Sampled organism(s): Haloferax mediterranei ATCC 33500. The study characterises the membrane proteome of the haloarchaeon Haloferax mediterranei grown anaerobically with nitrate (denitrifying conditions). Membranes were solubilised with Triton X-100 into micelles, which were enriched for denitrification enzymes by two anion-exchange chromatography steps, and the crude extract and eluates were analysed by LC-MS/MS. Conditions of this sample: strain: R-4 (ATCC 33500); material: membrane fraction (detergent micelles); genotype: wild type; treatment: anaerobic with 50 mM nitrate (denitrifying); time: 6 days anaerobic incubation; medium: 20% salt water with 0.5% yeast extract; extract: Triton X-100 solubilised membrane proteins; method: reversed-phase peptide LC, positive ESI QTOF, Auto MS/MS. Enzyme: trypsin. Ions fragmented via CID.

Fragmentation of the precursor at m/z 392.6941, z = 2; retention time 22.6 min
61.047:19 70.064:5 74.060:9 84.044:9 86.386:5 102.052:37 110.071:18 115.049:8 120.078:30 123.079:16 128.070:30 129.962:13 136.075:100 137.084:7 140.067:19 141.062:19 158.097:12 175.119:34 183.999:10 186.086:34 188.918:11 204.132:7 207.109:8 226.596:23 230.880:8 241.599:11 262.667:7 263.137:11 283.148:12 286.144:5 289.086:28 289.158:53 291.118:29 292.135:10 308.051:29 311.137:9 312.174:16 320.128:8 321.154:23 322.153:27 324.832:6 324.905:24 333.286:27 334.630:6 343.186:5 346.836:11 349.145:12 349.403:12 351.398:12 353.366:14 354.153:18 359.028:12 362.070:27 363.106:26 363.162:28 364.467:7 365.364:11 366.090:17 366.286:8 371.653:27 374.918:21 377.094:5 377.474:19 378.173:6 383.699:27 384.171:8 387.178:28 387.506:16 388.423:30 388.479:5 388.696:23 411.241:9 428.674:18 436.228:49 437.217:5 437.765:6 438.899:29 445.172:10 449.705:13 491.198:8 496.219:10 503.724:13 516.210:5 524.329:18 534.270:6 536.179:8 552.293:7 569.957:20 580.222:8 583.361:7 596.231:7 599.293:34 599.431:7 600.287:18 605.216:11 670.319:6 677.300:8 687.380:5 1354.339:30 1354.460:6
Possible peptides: {"GGAYFGGR": "90%"}
Formula: C35H49N11O10; Calculated monoisotopic mass: 783.3664 Da; Bonds covered: 5 of 7; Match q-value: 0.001; From protein: Extracellular solute-binding protein (rbsB-2, I3R826); Taxon: Haloferax mediterranei; Termini: one end was not made by the enzyme
Annotation: 136.08 -> imm(Y) | 289.16 -> y3 | 436.23 -> y4 | 186.09 -> b3 | 175.12 -> y1 | 599.29 -> y5 | 120.08 -> imm(F) | 321.15 -> a4 | 349.15 -> b4 | 496.22 -> b5 | 384.17 -> prec-NH3^2+ | 115.05 -> b2 | 670.32 -> y6